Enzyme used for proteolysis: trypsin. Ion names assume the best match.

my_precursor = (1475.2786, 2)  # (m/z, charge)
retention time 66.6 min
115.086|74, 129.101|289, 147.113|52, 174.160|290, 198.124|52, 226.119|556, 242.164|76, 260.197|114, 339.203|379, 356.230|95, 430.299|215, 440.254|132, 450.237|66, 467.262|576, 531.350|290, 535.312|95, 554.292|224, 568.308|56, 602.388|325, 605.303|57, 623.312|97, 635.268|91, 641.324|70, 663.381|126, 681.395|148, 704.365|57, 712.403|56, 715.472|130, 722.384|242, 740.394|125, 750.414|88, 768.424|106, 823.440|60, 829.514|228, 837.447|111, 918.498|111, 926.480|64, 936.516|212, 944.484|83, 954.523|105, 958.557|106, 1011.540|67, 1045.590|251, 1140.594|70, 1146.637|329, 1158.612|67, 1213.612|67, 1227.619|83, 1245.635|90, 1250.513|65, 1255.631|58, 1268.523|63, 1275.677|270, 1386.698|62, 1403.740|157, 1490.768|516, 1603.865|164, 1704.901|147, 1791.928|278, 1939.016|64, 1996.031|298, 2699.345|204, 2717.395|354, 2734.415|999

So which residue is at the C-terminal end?
Lysine, symbol K.

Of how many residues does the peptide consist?
It has 28 residues.

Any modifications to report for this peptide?
No, none to report.

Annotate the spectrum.
147.113: y1, 260.197: y2, 430.299: y4, 531.350: y5, 602.388: y6, 715.472: y7, 829.514: y8, 958.557: y9, 1045.590: y10, 1146.637: y11, 1275.677: y12, 1403.740: y13, 1490.768: y14, 1603.865: y15, 1704.901: y16, 1791.928: y17, 1939.016: y18, 1996.031: y19, 440.254: b4, 681.395: b6, 768.424: b7, 954.523: b9, 1011.540: b10, 1158.612: b11, 1245.635: b12, 129.101: y1-H2O, 1386.698: y13-NH3, 2717.395: y26-H2O, 663.381: b6-H2O, 750.414: b7-H2O, 837.447: b8-H2O, 936.516: b9-H2O, 1140.594: b11-H2O, 198.124: internal PQ-CO, 226.119: internal PQ, 339.203: internal PQL, 467.262: internal PQLQ, 554.292: internal PQLQS, 641.324: internal PQLQSS

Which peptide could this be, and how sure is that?
LTPQLQSSVGFSTLSQETSENLATGILK
ID confidence: near certain
Alternatives: none in contention